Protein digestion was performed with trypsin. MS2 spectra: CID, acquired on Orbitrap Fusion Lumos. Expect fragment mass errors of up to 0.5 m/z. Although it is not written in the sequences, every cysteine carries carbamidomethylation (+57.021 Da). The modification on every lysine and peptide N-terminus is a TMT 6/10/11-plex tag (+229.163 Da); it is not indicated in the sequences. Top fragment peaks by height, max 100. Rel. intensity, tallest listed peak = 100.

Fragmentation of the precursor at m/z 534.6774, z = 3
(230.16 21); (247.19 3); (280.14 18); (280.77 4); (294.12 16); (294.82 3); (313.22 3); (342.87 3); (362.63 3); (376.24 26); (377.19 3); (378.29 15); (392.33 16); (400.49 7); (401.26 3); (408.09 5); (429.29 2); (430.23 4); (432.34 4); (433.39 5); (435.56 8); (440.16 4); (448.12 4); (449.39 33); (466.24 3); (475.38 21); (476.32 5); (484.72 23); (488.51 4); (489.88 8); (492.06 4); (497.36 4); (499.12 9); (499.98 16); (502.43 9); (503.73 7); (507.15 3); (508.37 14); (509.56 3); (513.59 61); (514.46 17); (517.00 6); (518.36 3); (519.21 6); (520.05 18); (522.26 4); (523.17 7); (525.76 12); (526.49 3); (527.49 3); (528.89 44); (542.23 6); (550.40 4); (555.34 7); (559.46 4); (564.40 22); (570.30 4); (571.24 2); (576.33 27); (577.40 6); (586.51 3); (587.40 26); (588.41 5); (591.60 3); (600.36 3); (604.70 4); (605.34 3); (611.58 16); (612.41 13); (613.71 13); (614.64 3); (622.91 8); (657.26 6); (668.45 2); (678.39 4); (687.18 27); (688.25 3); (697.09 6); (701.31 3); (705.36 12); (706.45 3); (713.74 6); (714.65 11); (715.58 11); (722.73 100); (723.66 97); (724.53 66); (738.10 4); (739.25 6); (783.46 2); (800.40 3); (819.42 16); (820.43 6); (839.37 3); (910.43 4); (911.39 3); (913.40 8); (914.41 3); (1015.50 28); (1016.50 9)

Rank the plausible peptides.
KPVNETVK
Assignment confidence: 99%
Lower-ranked matches: none in contention

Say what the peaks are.
513.59 = b5++, 528.89 = prec-H2O+++, 449.39 = b4++, 1015.50 = y7+, 576.33 = y3+, 587.40 = b1+, 376.24 = y1+, 564.40 = b6++, 475.38 = y2+, 392.33 = b3++, 294.12 = b1++, 819.42 = y5+, 508.37 = y7++, 613.71 = b7++, 705.36 = y4+, 1016.50 = y7+ iso1, 577.40 = y3+ iso1, 820.43 = y5+ iso1, 588.41 = b1+ iso1, 476.32 = y2+ iso1, 377.19 = y1+ iso1, 706.45 = y4+ iso1, 783.46 = b3+